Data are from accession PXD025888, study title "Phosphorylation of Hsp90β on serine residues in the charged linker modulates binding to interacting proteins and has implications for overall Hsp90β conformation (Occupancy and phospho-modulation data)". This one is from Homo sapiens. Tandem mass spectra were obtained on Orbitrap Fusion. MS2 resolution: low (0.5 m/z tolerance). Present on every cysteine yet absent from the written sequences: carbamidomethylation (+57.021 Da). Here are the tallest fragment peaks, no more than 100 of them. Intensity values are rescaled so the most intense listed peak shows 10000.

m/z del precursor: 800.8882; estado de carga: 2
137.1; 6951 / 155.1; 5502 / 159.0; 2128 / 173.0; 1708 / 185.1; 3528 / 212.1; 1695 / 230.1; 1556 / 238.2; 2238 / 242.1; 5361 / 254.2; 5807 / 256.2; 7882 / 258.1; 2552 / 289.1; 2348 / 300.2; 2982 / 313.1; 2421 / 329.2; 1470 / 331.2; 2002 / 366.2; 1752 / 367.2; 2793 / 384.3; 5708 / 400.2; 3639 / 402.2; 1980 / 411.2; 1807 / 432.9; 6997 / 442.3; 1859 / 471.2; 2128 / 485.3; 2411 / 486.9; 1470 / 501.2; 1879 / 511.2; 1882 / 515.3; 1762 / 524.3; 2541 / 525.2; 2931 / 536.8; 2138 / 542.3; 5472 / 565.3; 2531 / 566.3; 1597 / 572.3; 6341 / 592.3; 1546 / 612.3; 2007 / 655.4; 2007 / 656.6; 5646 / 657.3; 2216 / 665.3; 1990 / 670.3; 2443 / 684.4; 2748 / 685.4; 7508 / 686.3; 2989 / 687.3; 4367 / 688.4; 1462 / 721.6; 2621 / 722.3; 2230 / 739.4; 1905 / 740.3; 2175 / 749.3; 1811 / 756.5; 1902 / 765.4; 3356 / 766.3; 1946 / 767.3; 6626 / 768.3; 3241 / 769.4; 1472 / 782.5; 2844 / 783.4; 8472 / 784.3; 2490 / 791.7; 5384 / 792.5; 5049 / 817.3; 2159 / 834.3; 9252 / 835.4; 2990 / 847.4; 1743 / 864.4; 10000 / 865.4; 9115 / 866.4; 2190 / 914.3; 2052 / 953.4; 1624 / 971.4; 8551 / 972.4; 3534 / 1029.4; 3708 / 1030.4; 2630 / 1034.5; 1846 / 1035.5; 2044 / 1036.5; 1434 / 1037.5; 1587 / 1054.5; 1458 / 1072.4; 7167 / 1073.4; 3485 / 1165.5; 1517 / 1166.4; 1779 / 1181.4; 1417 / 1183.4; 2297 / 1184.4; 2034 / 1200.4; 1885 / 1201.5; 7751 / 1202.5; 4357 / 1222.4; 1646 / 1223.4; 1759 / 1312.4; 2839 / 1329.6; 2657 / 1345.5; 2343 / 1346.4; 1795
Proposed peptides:
- ASLQETHFDSTQTK(+8) (99%)
Precursor error: -0.1 ppm
Explained intensity: 50%
Bonds covered: 13 of 13
Species: Homo sapiens
Neutral mass: 1599.762 Da
Stretches of unproven order: none
Peak identities:
y1-18	137.1
y1	155.1
b2	159.0
y2-18	238.2
b3-18	254.2
y2	256.2
y3-18	366.2
y3-17	367.2
y3	384.3
b4	400.2
y4	485.3
a5	501.2
b5-18	511.2
y9^2	536.8
y5	572.3
b6-18	612.3
y11^2	665.3
y6-17	670.3
y6	687.3
y6+i	688.4
a7	739.4
b7-18	749.3
y13^2	765.4
b7	767.3
b7+i	768.3
p-18^2	791.7
y7	834.3
y7+i	835.4
b8	914.3
y8-18	953.4
y8	971.4
y8+i	972.4
b9	1029.4
b9+i	1030.4
y9-18	1054.5
y9	1072.4
y9+i	1073.4
b11-17	1200.4
y10	1201.5
y10+i	1202.5
y11	1329.6
b12	1345.5
b12+i	1346.4